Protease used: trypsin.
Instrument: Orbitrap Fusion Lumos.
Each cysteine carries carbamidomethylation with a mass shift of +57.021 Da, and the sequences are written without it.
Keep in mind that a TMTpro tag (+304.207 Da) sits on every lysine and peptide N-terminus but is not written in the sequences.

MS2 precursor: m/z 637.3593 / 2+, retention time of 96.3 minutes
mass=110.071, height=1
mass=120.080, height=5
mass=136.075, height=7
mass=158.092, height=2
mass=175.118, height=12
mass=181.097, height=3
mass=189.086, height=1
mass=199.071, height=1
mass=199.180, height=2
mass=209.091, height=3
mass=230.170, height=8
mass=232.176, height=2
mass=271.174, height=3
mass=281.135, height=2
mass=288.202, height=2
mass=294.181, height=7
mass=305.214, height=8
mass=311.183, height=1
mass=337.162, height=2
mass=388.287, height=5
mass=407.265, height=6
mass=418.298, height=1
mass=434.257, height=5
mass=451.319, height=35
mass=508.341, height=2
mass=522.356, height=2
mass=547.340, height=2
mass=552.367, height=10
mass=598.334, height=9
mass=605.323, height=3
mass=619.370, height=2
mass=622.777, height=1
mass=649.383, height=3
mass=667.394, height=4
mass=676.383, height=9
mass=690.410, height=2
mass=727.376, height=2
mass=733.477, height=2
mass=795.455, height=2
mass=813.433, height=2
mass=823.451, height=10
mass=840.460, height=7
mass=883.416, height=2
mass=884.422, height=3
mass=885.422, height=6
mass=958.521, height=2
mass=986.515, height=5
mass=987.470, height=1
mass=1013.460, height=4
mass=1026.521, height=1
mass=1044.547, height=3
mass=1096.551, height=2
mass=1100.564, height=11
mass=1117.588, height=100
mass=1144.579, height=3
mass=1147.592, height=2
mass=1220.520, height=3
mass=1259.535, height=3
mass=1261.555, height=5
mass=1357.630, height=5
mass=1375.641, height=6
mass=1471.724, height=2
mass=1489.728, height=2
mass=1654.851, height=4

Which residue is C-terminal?
The residue is arginine (R).

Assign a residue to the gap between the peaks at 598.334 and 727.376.
The step is 129.042; glutamate (E) has residue mass 129.043 and matches it.

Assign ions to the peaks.
y1 175.118, y2 288.202, y4 598.334, y5 727.376, y6 840.460, b1 434.257, b2 547.340, b3 676.383, b4 823.451, b5 986.515, y1-NH3 158.092, y2-NH3 271.174, a4 795.455, a5 958.521, Imm-F 120.080, Imm-Y 136.075, tag ion 305.214

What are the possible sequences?
1. ELEFYLR: confident, 99%

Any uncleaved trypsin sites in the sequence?
Count: 0.

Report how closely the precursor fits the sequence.
The mass error is +0.1 ppm, as the calculated m/z is 637.3592.

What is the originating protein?
Small ribosomal subunit protein eS8 (Rps8, P62242), residues 194 to 200.